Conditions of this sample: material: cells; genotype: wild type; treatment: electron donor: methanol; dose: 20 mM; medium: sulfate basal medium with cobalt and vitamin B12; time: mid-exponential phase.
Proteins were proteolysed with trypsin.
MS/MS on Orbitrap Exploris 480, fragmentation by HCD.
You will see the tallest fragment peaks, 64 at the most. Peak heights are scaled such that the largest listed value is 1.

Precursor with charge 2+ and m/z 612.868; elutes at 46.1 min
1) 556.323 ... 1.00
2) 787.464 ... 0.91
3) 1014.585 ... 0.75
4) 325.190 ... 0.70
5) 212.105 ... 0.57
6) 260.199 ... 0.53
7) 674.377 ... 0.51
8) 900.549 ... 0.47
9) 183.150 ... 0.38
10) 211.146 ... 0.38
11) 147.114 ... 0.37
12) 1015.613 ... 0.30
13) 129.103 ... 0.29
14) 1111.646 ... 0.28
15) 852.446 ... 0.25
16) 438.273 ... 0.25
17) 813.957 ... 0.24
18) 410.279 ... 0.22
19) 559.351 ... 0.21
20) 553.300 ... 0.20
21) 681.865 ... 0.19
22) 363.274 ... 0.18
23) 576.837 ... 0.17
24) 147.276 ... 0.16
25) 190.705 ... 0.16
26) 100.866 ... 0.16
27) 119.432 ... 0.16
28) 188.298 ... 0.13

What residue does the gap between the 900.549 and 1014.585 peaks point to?
The two peaks differ by 114.036; this matches asparagine (N), residue mass 114.043.

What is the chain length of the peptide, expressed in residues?
It contains 11 residues.

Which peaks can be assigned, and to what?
{"y1-H2O": 129.103, "y1": 147.114, "a2": 183.150, "b2": 211.146, "internal PN": 212.105, "y2": 260.199, "b3": 325.190, "a4": 410.279, "b4": 438.273, "internal PNILN[Deamidated]": 553.300, "y10(2+)": 556.323, "y5": 559.351, "y6": 674.377, "y7": 787.464, "y8": 900.549, "y9": 1014.585, "y10": 1111.646}

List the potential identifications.
1) LPNILN[Deamidated]ALDIK (prob. 99%)

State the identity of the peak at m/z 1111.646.
The identity of the m/z 1111.646 peak is y10: the last 10 residues (PNILNALDIK), charge 1+.

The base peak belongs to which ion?
Peak at m/z 556.323, assigned y10(2+): the last 10 residues (PNILNALDIK), charge 2+.

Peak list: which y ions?
y1, y2, y5, y6, y7, y8, y9 and y10.

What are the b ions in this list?
b2, b3 and b4.